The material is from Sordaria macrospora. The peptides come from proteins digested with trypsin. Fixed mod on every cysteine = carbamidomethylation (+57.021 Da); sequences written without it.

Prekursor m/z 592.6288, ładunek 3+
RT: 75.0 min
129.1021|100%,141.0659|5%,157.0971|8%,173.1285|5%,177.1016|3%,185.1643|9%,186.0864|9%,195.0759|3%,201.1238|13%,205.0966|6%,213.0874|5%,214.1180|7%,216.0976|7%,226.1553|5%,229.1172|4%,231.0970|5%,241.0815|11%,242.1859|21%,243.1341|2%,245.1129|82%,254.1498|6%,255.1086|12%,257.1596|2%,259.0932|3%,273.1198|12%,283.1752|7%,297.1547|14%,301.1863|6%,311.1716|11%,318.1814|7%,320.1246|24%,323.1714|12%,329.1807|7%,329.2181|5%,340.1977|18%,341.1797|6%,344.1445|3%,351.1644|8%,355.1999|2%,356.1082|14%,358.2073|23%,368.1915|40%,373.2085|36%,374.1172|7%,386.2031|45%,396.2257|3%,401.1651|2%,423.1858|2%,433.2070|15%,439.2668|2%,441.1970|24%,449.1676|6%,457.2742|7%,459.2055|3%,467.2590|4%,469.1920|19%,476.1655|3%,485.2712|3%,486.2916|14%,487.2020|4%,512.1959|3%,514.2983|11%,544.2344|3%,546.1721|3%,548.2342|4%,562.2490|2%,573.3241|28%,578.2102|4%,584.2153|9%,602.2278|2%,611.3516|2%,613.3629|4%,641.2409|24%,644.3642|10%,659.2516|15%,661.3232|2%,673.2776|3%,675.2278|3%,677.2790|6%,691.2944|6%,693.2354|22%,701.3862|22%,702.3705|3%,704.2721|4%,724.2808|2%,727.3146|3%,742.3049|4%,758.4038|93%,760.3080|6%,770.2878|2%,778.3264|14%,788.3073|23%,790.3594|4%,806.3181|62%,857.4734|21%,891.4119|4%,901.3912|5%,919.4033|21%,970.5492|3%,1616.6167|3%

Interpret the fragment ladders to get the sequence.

Taking the precursor at m/z 592.6288 with its charge of 3+, we get a neutral mass of 1774.865 Da.

Series: y; read from: C-terminus; start: water plus a proton (19.018):
y2 245.1129: +226.0951 = possibly E + P
y3 373.2085: +128.0956 = K
y4 486.2916: +113.0831 = L/I
y5 573.3241: +87.0325 = S
y6 644.3642: +71.0401 = A
y7 701.3862: +57.0220 = G
y8 758.4038: +57.0176 = G
y9 857.4734: +99.0696 = V
y10 970.5492: +113.0758 = L/I
Remainder from the last y ion to MH+: 805.32 = residues left unassigned

b series, read from the N-terminus, starting from a proton (1.007):
b2 259.0932: +258.0859 = maybe E + E
b3 374.1172: +115.0240 = D
b4 487.2020: +113.0848 = L/I
b5 602.2278: +115.0258 = D
b6 659.2516: +57.0238 = G
b7 806.3181: +147.0665 = F
b8 919.4033: +113.0852 = L/I

The steps fix <gap 258.0859>DLDGFLVGGASLK<gap 226.0951>, where a mass stands for residues that they leave open. L stands for leucine or isoleucine, which have the same mass.

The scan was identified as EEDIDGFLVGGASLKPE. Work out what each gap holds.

EE weighs 258.085, for the gap of 258.0859.
PE weighs 226.095, for the gap of 226.0951.
Peptide mass: 1774.863 Da (calculated).

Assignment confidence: 99%
Peak labels: 245.1129 is y2, 373.2085 is y3, 486.2916 is y4, 573.3241 is y5, 644.3642 is y6, 701.3862 is y7, 758.4038 is y8, 857.4734 is y9, 970.5492 is y10, 259.0932 is b2, 374.1172 is b3, 487.2020 is b4, 602.2278 is b5, 659.2516 is b6, 806.3181 is b7, 919.4033 is b8, 355.1999 is y3-H2O, 241.0815 is b2-H2O, 356.1082 is b3-H2O, 469.1920 is b4-H2O, 584.2153 is b5-H2O, 641.2409 is b6-H2O, 788.3073 is b7-H2O, 901.3912 is b8-H2O, 231.0970 is a2, 459.2055 is a4, 778.3264 is a7, 891.4119 is a8, 129.1021 is VG-CO internal, 157.0971 is VG internal, 173.1285 is SL-CO internal, 177.1016 is GF-CO internal, 186.0864 is GGA internal, 201.1238 is SL internal, 205.0966 is GF internal, 214.1180 is VGG internal, 216.0976 is GAS internal, 226.1553 is KP internal, 229.1172 is DI internal, 242.1859 is LK internal, 273.1198 is GGAS internal, 318.1814 is GFL internal, 320.1246 is DGF internal, 329.1807 is GASL internal, 329.2181 is SLK internal, 344.1445 is DID internal, 401.1651 is DIDG internal, 433.2070 is IDGF internal